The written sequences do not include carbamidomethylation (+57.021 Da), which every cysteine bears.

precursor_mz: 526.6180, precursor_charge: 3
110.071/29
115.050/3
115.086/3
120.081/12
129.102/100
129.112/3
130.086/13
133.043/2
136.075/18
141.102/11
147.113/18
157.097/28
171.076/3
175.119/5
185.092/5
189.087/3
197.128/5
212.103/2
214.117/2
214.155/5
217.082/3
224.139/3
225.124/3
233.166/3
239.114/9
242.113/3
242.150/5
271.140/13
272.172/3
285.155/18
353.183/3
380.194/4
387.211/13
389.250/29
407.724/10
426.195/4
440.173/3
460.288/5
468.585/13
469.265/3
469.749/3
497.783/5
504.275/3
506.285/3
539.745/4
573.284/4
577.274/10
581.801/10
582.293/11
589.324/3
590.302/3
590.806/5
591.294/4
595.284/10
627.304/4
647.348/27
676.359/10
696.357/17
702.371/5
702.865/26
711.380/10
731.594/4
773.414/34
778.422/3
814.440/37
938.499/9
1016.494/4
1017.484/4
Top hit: GVQLQTHPNVDK(+114.04)K
Certainty: secure, 99%
Modified residues: a diglycine remnant of ubiquitin on K12
Monoisotopic mass: 1576.8322 Da
Precursor mass error: +0.0 ppm
Backbone bonds with an ion: 7 of 12
Residues the ladder does not order: G1-V2, Q5-H7, P8-V10
Peak identities:
* 110.071 = immonium H
* 129.102 = a(2)
* 130.086 = y(1)-NH3
* 147.113 = y(1)
* 157.097 = b(2)
* 212.103 = int PN
* 214.117 = int NV
* 214.155 = int QL-CO
* 239.114 = int TH
* 242.150 = int QL
* 285.155 = b(3)
* 389.250 = y(2)
* 407.724 = y(6)++
* 426.195 = int PNVD
* 504.275 = y(3)
* 581.801 = y(9)-H2O++
* 582.293 = y(9)-NH3++
* 590.806 = y(9)++
* 647.348 = y(10)++
* 702.371 = y(11)-H2O++
* 702.865 = y(11)-NH3++
* 711.380 = y(11)++
* 814.440 = y(6)

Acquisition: organism=Mus musculus. Experimental condition: material: macrophages; treatment: interleukin-4; extract: K-ε-GG ubiquitin remnant peptide enrichment. Digestion was done with trypsin. Recorded with HCD fragmentation (instrument: Q Exactive).